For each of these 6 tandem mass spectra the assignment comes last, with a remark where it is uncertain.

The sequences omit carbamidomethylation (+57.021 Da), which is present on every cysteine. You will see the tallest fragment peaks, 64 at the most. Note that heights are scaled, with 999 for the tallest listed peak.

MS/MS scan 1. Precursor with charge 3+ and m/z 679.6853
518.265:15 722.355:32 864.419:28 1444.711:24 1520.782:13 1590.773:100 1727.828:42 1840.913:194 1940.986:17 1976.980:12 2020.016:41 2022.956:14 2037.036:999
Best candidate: PVLHFYVRPSGHEGAASGR
Conf.: 0.90
Close rivals: nothing close
Peak labels:
2037.04 → parent
1840.91 → y17
1590.77 → y15
1727.83 → y16
722.36 → y14++
864.42 → y16++
518.27 → y6

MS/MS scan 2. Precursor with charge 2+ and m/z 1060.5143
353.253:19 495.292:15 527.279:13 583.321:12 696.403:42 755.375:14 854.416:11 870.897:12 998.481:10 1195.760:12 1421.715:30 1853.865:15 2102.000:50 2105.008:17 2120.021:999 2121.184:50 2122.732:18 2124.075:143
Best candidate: GPLINSEFYTGWLDHWGK
Conf.: 0.60
Close rivals: nothing close
Peak labels:
2120.02 → parent
495.29 → b5
755.38 → y6
527.28 → y4
998.48 → y8

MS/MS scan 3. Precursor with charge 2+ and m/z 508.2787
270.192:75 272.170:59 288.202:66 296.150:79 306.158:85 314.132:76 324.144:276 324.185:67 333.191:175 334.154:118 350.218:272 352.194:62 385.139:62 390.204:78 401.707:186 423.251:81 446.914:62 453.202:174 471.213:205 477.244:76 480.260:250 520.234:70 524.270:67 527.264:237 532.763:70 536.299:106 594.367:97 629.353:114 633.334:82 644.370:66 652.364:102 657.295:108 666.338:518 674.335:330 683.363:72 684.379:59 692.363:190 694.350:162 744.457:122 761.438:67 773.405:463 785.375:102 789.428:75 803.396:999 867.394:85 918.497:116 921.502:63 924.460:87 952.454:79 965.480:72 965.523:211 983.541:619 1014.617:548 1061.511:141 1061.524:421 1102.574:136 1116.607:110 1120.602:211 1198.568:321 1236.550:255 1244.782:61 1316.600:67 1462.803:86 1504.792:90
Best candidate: VIHWFWK
Conf.: 0.90
Close rivals: nothing close
Peak labels:
803.40 → y5
666.34 → y4
350.22 → b3
480.26 → y3
471.21 → internal HWF
333.19 → y2
657.30 → internal HWFW
536.30 → b4
683.36 → b5
520.23 → internal WFW

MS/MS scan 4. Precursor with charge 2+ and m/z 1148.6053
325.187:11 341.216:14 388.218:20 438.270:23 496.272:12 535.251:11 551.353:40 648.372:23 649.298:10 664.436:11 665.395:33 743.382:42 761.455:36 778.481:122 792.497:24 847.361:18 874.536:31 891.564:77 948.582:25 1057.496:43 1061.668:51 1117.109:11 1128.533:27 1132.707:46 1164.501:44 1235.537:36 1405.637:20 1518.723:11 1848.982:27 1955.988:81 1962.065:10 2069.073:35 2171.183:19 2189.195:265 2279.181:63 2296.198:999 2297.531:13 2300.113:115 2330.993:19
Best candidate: LNLPINIIGLAP(ox)LCENM(ox)PSGK
Conf.: 0.70
Close rivals: nothing close
Peak labels:
2296.20 → parent
778.48 → b7
1955.99 → y18
891.56 → b8
1061.67 → b10
1132.71 → b11
1164.50 → y10
551.35 → b5
761.46 → b7-NH3
1235.54 → y11
2069.07 → y19
665.40 → b6
874.54 → b8-NH3
948.58 → b9
648.37 → b6-NH3
438.27 → b4
388.22 → y4
1405.64 → y13
341.22 → b3
1518.72 → y14
535.25 → y5
325.19 → internal NLP
649.30 → y6

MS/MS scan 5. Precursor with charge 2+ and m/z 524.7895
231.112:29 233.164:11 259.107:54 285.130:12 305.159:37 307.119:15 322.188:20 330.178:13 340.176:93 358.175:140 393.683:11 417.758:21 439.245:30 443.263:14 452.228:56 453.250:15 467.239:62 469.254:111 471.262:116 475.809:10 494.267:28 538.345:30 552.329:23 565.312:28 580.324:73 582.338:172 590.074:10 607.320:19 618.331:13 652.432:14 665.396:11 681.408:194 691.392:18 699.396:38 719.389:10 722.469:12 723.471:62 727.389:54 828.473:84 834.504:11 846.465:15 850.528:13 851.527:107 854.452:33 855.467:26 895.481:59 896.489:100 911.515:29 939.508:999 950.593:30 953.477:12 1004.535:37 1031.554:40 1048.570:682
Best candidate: HT(-h2o)FVIFFR
Conf.: 0.90
Close rivals: nothing close
Peak labels:
1048.57 → parent
681.41 → y5
582.34 → y4
469.25 → y3
340.18 → a3
828.47 → y6
580.32 → b5
467.24 → b4
452.23 → y3-NH3
727.39 → b6
699.40 → a6
305.16 → y2-NH3
439.25 → a4
911.52 → y7
565.31 → y4-NH3
552.33 → a5
322.19 → y2
443.26 → internal T(-h2o)FVI
330.18 → internal T(-h2o)FV

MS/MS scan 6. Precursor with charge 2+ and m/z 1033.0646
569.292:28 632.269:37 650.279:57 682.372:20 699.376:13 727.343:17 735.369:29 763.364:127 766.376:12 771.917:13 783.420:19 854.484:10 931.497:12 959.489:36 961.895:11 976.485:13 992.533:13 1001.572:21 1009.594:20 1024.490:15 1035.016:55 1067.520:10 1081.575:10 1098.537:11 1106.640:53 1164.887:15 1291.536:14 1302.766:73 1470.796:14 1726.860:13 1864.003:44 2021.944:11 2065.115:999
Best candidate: ISSASGM(ox)LPVPLLTIYSATK
Conf.: 0.90
Close rivals: nothing close
Peak labels:
2065.12 → parent
763.36 → b8
1302.77 → y12
650.28 → b7
1106.64 → y10
632.27 → b7-H2O
959.49 → b10
735.37 → a8
569.29 → y5
682.37 → y6
1009.59 → y9
783.42 → y7
992.53 → b11-CH4SO

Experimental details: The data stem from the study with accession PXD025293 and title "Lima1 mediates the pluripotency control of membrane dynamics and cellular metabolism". Biological source: Mus musculus. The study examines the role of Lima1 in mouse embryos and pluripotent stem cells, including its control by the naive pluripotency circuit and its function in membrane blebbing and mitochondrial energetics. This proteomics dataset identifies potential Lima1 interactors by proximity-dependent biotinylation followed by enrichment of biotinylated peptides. Digestion of the proteins employed trypsin. Spectra from timsTOF Pro. Charge deconvolution was applied to those fragments whose charge was readable.